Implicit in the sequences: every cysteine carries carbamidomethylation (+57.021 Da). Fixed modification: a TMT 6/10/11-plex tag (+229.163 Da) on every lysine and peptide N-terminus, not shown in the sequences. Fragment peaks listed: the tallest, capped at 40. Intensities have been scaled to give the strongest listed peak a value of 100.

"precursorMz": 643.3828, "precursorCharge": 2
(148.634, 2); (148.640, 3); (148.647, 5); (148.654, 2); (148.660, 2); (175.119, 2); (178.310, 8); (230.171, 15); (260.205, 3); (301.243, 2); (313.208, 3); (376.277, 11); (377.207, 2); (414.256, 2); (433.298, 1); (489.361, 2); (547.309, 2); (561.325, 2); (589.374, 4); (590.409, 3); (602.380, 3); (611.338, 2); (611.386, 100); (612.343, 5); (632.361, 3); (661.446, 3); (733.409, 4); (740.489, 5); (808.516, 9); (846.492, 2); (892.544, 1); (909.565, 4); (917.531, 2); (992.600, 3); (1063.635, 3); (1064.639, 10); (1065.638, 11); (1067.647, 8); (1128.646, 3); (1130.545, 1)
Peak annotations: 376.277 [y(1) +K] | 489.361 [y(2) +I] | 590.409 [y(3) +T] | 661.446 [y(4) +A] | 808.516 [y(5) +F] | 909.565 [y(6) +T] | 377.207 [b(1) +M[+15.9949]] | 892.544 [y(6)-NH3] | 414.256 [b(2)-CH4SO] | 561.325 [b(3)-CH4SO] | 632.361 [b(4)-CH4SO] | 733.409 [b(5)-CH4SO] | 846.492 [b(6)-CH4SO] | 611.386 [parent-CH4SO++] | 230.171 [intact tag]
Candidates: {"M[+15.9949]TFATIK": 0.90}
Calculated monoisotopic mass: 1284.7517 Da; Mass error: -0.5 ppm; Share of listed intensity explained: 64%; Cleavages seen: 6 of 6; Precursor neutral mass: 1284.751 Da; Stretches of unproven order: none

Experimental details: Source species: Arabidopsis thaliana. Proteins were proteolysed with trypsin. MS instrument: Orbitrap Fusion Lumos | fragmentation: HCD.